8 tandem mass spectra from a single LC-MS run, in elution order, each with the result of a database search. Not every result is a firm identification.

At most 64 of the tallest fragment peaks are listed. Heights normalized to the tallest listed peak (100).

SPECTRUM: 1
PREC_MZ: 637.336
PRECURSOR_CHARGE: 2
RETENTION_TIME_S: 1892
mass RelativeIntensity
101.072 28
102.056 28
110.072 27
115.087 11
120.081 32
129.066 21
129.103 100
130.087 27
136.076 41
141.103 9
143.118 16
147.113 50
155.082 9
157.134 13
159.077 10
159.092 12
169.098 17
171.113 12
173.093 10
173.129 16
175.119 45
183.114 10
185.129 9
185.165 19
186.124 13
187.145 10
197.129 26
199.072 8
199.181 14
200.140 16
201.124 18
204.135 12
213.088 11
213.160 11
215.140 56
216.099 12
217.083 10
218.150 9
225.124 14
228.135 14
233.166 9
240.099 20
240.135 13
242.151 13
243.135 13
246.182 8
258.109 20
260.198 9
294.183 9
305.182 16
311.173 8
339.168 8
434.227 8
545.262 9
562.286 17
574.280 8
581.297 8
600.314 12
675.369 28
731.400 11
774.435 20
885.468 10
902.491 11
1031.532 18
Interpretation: EIEQVIQETGK
Reliability: 0.99
Annotated peaks:
101.07,immonium Q
102.06,a1
129.10,y1-H2O
130.09,y1-NH3
147.11,y1
186.12,y2-H2O
204.14,y2
215.14,a2
225.12,b2-H2O
243.14,b2
305.18,y3
434.23,y4
545.26,y5-NH3
562.29,y5
581.30,b5-H2O
675.37,y6
774.44,y7
885.47,y8-NH3
902.49,y8
1031.53,y9

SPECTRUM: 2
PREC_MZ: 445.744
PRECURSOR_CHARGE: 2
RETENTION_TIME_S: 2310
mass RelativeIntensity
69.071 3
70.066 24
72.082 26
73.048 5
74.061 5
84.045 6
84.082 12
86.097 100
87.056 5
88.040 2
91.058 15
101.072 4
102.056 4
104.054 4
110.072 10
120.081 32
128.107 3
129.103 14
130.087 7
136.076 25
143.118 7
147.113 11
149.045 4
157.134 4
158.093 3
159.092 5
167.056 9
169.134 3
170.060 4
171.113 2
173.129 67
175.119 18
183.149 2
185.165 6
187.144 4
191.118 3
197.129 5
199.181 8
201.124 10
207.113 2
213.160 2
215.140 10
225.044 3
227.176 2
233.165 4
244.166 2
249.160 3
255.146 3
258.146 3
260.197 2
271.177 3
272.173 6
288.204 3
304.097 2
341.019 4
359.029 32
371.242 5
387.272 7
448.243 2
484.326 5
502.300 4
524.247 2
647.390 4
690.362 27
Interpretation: SIGMDVLR
Reliability: 0.90
Annotated peaks:
72.08,immonium V
86.10,immonium L/I
88.04,immonium D
104.05,immonium M
143.12,int. IG-CO
158.09,y1-NH3
171.11,int. IG
173.13,a2
175.12,y1
185.17,int. VL-CO
201.12,b2
213.16,int. VL
258.15,b3
271.18,y2-NH3
288.20,y2
304.10,int. GMD
387.27,y3
502.30,y4
690.36,y6

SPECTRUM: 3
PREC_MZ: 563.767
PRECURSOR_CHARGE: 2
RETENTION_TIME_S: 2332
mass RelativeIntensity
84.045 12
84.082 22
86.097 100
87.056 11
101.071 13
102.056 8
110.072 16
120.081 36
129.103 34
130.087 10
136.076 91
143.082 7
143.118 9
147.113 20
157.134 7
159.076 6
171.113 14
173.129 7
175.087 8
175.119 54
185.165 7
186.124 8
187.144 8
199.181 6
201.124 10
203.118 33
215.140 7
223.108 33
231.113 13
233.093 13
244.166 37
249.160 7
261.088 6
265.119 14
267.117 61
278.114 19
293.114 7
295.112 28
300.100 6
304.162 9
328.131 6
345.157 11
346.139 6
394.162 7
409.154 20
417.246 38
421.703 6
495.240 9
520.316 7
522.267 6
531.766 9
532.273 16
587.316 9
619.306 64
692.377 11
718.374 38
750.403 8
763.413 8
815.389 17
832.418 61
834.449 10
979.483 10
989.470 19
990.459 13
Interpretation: MYNVSDIER
Reliability: 0.98
Annotated peaks:
84.05,immonium E-H2O
86.10,immonium L/I
87.06,immonium N
102.06,immonium E
136.08,immonium Y
175.12,y1
267.12,a2
278.11,int. YN
295.11,b2
304.16,y2
409.15,b3
417.25,y3
532.27,y4
619.31,y5
718.37,y6
815.39,y7-NH3
832.42,y7

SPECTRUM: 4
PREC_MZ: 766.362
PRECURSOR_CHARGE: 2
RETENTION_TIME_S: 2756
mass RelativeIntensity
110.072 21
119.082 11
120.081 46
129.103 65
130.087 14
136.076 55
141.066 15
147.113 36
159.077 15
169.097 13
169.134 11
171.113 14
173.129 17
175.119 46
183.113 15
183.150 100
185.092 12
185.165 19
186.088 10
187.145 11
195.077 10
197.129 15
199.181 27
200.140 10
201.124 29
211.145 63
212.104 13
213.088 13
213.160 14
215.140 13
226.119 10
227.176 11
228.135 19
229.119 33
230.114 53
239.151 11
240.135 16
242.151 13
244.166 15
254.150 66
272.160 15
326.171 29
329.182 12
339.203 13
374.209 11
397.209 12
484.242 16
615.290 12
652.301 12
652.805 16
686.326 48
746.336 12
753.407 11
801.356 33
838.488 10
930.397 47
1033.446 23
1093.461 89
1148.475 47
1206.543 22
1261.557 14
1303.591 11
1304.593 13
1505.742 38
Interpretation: IDPLYEDAYYNR
Reliability: 0.99
Annotated peaks:
136.08,immonium Y
175.12,y1
201.12,a2
229.12,b2
326.17,b3
374.21,int. PLY
615.29,y4
652.30,y10(2+)
652.81,y10(2+)+i
686.33,y5
801.36,y6
930.40,y7
1093.46,y8
1206.54,y9
1303.59,y10
1304.59,y10+i

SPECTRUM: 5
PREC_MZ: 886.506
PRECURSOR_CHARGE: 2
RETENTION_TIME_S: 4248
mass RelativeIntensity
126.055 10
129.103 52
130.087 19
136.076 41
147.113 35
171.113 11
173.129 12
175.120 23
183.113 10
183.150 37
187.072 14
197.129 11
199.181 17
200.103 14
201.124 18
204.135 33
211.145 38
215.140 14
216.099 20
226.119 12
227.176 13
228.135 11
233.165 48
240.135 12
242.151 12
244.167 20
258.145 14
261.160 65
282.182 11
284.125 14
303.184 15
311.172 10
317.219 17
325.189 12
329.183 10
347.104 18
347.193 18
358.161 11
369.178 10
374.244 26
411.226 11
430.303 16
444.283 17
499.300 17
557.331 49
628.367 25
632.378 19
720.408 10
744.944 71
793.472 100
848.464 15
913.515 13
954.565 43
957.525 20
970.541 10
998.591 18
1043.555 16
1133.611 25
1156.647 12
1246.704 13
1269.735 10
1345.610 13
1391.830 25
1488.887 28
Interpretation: DAPPPLNLPQEGILLGK
Reliability: 0.98
Annotated peaks:
129.10,y1-H2O
130.09,y1-NH3
147.11,y1
187.07,b2
204.14,y2
284.13,b3
317.22,y3
325.19,int. PLN
430.30,y4
632.38,int. PPPLNL
744.94,y14(2+)
793.47,y15(2+)
954.57,y9
1043.56,b10
1391.83,y13
1488.89,y14

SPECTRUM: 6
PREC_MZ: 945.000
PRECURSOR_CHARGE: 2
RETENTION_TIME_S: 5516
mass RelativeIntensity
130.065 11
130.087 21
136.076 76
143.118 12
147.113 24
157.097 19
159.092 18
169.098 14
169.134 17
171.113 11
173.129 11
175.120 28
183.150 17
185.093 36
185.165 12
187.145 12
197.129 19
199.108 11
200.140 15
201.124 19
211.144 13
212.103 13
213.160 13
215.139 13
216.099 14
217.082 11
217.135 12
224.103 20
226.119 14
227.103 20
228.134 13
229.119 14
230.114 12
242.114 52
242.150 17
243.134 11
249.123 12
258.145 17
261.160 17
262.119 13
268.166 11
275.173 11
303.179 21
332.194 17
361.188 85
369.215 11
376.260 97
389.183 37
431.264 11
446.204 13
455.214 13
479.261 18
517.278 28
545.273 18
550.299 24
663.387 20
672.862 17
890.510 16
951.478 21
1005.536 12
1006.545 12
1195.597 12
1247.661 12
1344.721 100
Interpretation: GVPSGFPELDNLLAGFQK
Reliability: 0.98
Annotated peaks:
130.09,y1-NH3
147.11,y1
157.10,b2
224.10,int. PSG-H2O
242.11,int. PSG
242.15,int. LAG
258.15,y2-NH3
275.17,y2
389.18,int. PSGF
455.21,int. PELD
479.26,y4
517.28,a6
545.27,b6
550.30,y5
663.39,y6
672.86,y12(2+)
890.51,y8
1005.54,y9
1006.55,y9+i
1247.66,y11
1344.72,y12

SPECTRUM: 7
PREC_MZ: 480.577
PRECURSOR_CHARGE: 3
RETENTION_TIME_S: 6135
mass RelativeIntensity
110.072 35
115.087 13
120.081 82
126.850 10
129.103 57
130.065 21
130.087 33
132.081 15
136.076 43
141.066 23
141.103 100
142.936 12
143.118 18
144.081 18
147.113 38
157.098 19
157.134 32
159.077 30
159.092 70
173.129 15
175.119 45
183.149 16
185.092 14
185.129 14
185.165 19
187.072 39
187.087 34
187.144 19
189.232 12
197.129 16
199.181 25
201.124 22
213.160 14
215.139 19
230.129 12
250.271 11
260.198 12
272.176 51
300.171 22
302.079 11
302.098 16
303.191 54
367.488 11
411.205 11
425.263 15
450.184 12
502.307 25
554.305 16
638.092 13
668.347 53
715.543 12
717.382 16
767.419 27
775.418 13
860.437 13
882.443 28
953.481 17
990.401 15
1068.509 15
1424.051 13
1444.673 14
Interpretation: no peptide assigned

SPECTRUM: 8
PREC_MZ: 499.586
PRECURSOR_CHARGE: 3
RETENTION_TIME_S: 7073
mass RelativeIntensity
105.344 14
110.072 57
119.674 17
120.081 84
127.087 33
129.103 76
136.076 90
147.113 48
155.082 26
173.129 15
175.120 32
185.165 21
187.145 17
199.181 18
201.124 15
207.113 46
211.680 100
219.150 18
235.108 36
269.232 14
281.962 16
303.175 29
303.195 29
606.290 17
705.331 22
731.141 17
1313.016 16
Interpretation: no reliable match

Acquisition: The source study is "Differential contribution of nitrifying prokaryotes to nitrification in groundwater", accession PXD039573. The sample: material: groundwater filter biomass (0.2 µm); setting: karstic carbonate rock aquifer groundwater; extract: phenol-chloroform protein extract, in-gel tryptic digest. Cleavage enzyme: trypsin. The measurements used Q Exactive HF as the mass spectrometer and HCD for fragmentation.